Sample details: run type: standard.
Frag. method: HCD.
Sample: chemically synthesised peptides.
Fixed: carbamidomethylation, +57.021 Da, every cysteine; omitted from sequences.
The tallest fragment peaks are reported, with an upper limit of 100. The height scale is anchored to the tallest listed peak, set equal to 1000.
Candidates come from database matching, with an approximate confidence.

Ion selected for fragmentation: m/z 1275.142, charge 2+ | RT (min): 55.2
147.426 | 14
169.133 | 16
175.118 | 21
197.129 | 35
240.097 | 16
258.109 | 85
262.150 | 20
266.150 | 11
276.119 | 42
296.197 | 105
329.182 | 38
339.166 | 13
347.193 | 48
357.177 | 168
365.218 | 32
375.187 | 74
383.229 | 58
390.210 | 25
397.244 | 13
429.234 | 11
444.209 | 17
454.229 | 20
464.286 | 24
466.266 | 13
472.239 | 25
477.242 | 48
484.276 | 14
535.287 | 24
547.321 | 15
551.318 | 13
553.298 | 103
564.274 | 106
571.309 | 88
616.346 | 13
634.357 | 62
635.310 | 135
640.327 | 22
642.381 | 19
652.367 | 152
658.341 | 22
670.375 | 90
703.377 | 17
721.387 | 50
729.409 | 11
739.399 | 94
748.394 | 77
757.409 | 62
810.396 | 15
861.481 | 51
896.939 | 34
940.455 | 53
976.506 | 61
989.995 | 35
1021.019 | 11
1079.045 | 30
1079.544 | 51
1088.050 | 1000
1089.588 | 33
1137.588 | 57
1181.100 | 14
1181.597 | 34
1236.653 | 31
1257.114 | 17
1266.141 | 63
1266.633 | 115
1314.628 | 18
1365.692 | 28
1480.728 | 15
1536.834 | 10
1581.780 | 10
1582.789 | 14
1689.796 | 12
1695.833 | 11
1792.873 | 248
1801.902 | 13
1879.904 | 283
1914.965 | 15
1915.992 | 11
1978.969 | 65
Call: TSSVPVVSPNTDEFLDLLASSQSR (0.99)
Modified residues: none
Intensity explained: 88%
Neutral mass: 2548.269 Da
Identified fragments: 1088.050 y20 2+, 1879.904 y17, 1792.873 y16, 357.177 b4-H2O, 652.367 b7-H2O, 635.310 y6, 1266.633 parent-NH3 2+, 564.274 y5, 296.197 int(VPV), 553.298 b6-H2O, 739.399 b8-H2O, 670.375 b7, 571.309 b6, 258.109 b3-H2O, 748.394 y7, 375.187 b4, 1978.969 y18, 1266.141 parent-H2O 2+, 757.409 b8, 976.506 y9, 383.229 int(SVPV), 1137.588 y21 2+, 940.455 y17 2+, 861.481 y8, 1079.544 y20-NH3 2+, 347.193 a4, 477.242 y4, 276.119 b3, 197.129 int(VP), 989.995 y18 2+, 896.939 y16 2+, 1181.597 y22 2+ isotope, 1089.588 y10, 1236.653 y11, 1079.045 y20-H2O 2+, 1365.692 y12, 472.239 b5, 390.210 y3, 175.118 y1, 454.229 b5-H2O, 262.150 y2, 642.381 a7, 169.133 int(VP-CO), 1480.728 y13, 1914.965 b18, 1582.789 y14 isotope, 1181.100 y22 2+, 1801.902 b17, 1695.833 y15, 729.409 a8, 1581.780 y14